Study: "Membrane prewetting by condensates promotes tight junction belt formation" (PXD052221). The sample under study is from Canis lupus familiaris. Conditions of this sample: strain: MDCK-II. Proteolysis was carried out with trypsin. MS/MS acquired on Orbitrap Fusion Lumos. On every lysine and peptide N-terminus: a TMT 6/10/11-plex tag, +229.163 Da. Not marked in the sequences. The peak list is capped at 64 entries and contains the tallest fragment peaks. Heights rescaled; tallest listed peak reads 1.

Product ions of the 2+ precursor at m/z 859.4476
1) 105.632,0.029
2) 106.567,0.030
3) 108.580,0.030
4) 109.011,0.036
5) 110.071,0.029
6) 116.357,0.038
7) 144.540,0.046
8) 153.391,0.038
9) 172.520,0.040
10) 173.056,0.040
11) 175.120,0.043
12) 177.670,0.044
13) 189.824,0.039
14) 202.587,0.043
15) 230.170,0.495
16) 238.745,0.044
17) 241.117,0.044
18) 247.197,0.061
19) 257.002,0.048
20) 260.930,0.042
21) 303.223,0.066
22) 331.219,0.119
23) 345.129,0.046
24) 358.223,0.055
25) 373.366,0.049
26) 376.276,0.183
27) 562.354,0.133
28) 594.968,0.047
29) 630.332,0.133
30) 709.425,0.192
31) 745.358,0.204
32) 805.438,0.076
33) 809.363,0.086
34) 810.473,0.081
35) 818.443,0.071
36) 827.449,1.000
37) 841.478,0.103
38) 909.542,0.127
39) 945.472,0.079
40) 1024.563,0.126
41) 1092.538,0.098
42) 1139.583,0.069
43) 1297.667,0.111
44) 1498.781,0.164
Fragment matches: 376.276 (y1+); 562.354 (y2+); 709.425 (y3+); 810.473 (y4+); 909.542 (y5+); 1024.563 (y6+); 331.219 (b1+); 809.363 (b5+); 630.332 (b4-CH4SO+); 745.358 (b5-CH4SO+); 945.472 (b7-CH4SO+); 1092.538 (b8-CH4SO+); 303.223 (a1+); 827.449 (parent-CH4SO++); 230.170 (tag ion)
Putative IDs:
  TM(ox)TDDVTFWK | 0.99
Chemical formula: C72[13C]8H122N14[15N]2O23S | Protein: Clathrin heavy chain (CLTC, A0A8C0MFZ6) | Species: Canis lupus | Neutral mass: 1716.881 Da | Residues the ladder does not order: M2-D4